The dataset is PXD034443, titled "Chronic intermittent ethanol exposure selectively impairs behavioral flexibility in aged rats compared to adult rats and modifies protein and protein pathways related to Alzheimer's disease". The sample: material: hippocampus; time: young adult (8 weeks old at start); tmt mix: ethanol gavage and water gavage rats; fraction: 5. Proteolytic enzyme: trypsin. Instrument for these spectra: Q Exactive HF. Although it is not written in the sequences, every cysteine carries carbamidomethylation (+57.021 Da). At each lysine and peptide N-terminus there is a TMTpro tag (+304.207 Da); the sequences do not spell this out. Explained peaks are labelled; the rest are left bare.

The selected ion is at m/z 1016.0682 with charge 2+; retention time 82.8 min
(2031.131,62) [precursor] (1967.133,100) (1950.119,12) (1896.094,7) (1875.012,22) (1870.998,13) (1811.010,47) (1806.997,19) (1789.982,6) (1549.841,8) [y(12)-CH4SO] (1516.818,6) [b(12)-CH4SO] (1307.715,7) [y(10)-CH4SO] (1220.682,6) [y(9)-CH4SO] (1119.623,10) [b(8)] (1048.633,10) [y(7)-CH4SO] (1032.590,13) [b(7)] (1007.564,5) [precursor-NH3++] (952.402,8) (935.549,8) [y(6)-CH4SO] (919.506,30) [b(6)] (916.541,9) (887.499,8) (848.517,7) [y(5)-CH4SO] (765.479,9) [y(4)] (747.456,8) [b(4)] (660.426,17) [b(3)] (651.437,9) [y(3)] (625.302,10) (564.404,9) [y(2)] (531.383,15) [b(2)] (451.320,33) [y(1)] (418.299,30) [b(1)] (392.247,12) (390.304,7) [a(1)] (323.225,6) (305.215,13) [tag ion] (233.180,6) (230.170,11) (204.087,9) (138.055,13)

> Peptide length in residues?
Its length is 13 residues.

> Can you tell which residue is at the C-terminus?
K, that is, lysine.

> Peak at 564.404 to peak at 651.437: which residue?
The spacing of 87.033 matches serine (S), whose residue mass is 87.032.

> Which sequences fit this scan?
LLESGDLSM(ox)NSIK - 99%